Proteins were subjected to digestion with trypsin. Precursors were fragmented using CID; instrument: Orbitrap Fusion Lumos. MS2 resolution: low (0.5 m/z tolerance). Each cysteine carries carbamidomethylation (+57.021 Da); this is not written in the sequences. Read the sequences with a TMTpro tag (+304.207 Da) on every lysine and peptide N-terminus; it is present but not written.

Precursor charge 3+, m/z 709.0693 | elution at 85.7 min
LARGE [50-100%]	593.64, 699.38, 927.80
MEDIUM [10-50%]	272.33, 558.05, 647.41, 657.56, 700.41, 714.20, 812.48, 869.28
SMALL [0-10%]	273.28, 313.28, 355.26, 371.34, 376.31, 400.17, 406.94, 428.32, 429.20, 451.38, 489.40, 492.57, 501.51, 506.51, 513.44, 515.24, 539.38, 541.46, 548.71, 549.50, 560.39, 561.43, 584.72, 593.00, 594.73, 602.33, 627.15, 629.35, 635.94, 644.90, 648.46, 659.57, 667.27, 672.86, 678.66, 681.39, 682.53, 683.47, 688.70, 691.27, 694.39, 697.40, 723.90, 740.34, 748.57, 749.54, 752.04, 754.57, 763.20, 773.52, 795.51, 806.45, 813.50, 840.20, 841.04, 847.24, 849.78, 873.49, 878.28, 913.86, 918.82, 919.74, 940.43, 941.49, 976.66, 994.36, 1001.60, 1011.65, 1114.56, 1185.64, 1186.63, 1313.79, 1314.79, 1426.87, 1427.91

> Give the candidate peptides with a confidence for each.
{"ALASPEQLAQLPSSGVPR": 0.99}

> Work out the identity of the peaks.
272.33 (y2+), 371.34 (y3+), 428.32 (y4+), 699.38 (y7+), 812.48 (y8+), 940.43 (y9+), 1011.65 (y10+), 691.27 (y13++), 560.39 (b3+), 647.41 (b4+), 873.49 (b6+), 1001.60 (b7+), 501.51 (b7++), 558.05 (b8++), 1185.64 (b9+), 593.64 (b9++), 1313.79 (b10+), 657.56 (b10++), 1426.87 (b11+), 714.20 (b11++), 927.80 (b16++), 629.35 (b4-H2O+), 869.28 (b15-H2O++), 429.20 (y4+ iso1), 561.43 (b3+ iso1), 700.41 (y7+ iso1), 813.50 (y8+ iso1), 941.49 (y9+ iso1), 1186.63 (b9+ iso1), 1427.91 (b11+ iso1)

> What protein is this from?
TSC22 domain family protein 4 (TSC22D4, Q9Y3Q8), residues 367 to 384.

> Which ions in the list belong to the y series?
y2, y3, y4, y7, y8, y9, y10 and y13.

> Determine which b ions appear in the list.
b3, b4, b6, b7, b8, b9, b10, b11 and b16.